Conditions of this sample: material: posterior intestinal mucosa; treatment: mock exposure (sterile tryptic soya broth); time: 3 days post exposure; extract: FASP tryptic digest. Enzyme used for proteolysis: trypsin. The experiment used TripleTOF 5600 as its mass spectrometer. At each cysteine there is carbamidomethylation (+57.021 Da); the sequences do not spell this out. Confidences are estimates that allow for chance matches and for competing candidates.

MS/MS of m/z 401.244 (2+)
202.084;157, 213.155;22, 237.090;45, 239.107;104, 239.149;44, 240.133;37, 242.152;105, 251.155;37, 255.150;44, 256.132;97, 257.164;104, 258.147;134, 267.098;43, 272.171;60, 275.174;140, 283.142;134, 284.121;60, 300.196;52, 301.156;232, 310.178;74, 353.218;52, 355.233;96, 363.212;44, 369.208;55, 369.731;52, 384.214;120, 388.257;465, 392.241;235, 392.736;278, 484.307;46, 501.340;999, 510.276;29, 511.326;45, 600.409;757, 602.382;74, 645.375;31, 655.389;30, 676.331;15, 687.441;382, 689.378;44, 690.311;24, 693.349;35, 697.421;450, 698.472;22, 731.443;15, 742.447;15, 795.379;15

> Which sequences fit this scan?
* NSVILQK 99%

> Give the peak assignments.
  275.174 y(2)
  388.257 y(3)
  501.340 y(4)
  600.409 y(5)
  687.441 y(6)
  202.084 b(2)
  301.156 b(3)
  655.389 b(6)
  257.164 y(2)-H2O
  258.147 y(2)-NH3
  484.307 y(4)-NH3
  283.142 b(3)-H2O
  284.121 b(3)-NH3
  392.241 prec-H2O++
  392.736 prec-NH3++
  242.152 int. LQ
  300.196 int. SVI

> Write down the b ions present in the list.
b2, b3 and b6.

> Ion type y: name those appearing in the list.
y2, y3, y4, y5 and y6.

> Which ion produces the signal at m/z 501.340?
Identity of m/z 501.340: y(4) - the last 4 residues (ILQK), charge 1+.